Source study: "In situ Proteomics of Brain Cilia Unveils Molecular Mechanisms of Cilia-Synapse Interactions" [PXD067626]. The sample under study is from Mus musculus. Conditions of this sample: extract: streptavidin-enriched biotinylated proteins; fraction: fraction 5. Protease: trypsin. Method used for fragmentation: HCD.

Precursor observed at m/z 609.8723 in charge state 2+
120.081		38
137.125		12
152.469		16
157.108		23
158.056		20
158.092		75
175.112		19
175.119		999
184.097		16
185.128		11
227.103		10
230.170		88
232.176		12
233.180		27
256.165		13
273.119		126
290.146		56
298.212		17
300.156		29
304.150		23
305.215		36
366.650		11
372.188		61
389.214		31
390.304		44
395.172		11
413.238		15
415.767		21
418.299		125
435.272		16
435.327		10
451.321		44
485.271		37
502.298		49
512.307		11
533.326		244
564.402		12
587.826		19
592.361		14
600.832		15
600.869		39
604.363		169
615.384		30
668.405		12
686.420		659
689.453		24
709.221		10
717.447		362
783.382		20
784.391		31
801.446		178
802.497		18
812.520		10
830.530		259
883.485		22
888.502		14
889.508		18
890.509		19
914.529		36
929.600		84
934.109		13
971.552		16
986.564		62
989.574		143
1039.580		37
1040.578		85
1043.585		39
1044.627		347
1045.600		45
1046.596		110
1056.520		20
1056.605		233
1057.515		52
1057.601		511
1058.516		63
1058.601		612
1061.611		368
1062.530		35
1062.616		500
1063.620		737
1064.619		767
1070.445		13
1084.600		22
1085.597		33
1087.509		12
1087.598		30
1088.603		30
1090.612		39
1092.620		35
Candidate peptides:
  [+304.2071]-LDALLVDR, probability 0.70
  other, probability 0.30
Fragment ions:
* 175.119 = y_1+
* 686.420 = y_6+
* 717.447 = b_4+
* 1044.627 = b_7+
* 830.530 = b_5+
* 533.326 = b_2+
* 801.446 = y_7+
* 604.363 = b_3+
* 273.119 = y_2-NH3+
* 418.299 = b_1+
* 929.600 = b_6+
* 158.092 = y_1-NH3+
* 372.188 = y_3-NH3+
* 290.146 = y_2+
* 502.298 = y_4+
* 390.304 = a_1+
* 600.869 = precursor-H2O++
* 485.271 = y_4-NH3+
* 305.215 = tag ion
* 389.214 = y_3+
* 615.384 = y_5+
* 300.156 = int. DAL
* 689.453 = a_4+
* 157.108 = y_1-H2O+
* 298.212 = int. ALL
* 413.238 = int. DALL
* 668.405 = y_6-H2O+
* 185.128 = int. AL
* 812.520 = b_5-H2O+